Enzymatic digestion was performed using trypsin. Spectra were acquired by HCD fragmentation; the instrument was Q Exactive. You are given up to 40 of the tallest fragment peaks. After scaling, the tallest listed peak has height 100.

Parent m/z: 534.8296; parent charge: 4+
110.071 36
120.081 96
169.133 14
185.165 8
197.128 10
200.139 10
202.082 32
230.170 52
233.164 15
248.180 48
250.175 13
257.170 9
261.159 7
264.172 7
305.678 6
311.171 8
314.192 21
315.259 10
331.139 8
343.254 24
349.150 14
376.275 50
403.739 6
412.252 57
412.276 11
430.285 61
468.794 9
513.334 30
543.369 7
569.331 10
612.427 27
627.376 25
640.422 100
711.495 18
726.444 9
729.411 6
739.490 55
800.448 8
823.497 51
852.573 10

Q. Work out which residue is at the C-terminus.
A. That is lysine (K).

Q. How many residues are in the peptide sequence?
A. 15 residues.

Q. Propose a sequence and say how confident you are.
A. (+229.16)-ISPLVLFSNLPVNHK(+229.16)
Est. probability: 0.99

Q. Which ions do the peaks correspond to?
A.
imm. H: 110.07
imm. F: 120.08
internal-PV-CO: 169.13
internal-PV: 197.13
internal-SN: 202.08
whole tag: 230.17
internal-LF-CO: 233.16
y2(2+): 257.17
internal-LF: 261.16
y3-NH3(2+): 305.68
internal-PVN: 311.17
y3(2+): 314.19
a1: 315.26
internal-FSN-H2O: 331.14
b1: 343.25
internal-FSN: 349.15
y1: 376.28
y5-NH3(2+): 403.74
y5(2+): 412.25
b2-H2O: 412.28
b2: 430.29
y6(2+): 468.79
y2: 513.33
y8(2+): 569.33
a4: 612.43
y3: 627.38
b4: 640.42
a5: 711.50
y4: 726.44
b5: 739.49
y5: 823.50
b6: 852.57